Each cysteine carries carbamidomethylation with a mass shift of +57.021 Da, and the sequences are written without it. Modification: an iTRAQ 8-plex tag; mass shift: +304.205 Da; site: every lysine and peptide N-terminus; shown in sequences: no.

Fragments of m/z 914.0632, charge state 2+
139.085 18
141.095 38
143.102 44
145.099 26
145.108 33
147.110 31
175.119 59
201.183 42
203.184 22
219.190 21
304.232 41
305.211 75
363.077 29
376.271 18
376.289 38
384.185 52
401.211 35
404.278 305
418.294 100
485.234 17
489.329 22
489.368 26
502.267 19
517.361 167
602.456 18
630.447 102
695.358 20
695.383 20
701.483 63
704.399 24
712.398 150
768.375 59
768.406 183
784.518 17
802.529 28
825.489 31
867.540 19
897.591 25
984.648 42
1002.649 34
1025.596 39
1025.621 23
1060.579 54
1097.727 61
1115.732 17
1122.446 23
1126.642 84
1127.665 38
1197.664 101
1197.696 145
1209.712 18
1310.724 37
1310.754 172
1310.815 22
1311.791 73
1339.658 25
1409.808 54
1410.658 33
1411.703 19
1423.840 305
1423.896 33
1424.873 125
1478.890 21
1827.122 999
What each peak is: 1827.122 precursor, 1423.840 y13, 404.278 b1, 1310.754 y12, 517.361 b2, 712.398 y6, 1197.696 y11, 630.447 b3, 1126.642 y10, 305.211 cleaved tag, 701.483 b4, 1097.727 b8-H2O, 175.119 y1, 384.185 y3-NH3, 984.648 b7-H2O, 1025.596 y9, 376.289 a1, 401.211 y3, 1002.649 b7, 825.489 y7, 802.529 b5, 489.368 a2, 897.591 b6-H2O, 695.383 y6-NH3, 502.267 y4, 602.456 a3, 784.518 b5-H2O, 485.234 y4-NH3, 1115.732 b8
Peptide candidates:
1. VLLATLSIPITPER: 99%
Chemical formula: C77[13C]7H147N20[15N]O23
Error: -3.6 ppm
Explained intensity: 68%
From protein: Eukaryotic translation initiation factor 3 subunit A (Eif3a, P23116)
Measured neutral mass: 1826.112 Da

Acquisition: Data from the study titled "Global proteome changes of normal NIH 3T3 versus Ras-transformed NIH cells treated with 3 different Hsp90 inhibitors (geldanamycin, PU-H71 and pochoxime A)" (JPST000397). Sample organism: Mus musculus. Sample conditions: material: cultured fibroblast cells; time: 24 h treatment; medium: DMEM with 10% fetal bovine serum; mixed in run: normal NIH-3T3 and Ras-transformed NIH-3T3 cells treated with vehicle (DMSO), geldanamycin, PU-H71 or pochoxime A. Protease for the digest: trypsin. Spectra from TripleTOF 5600.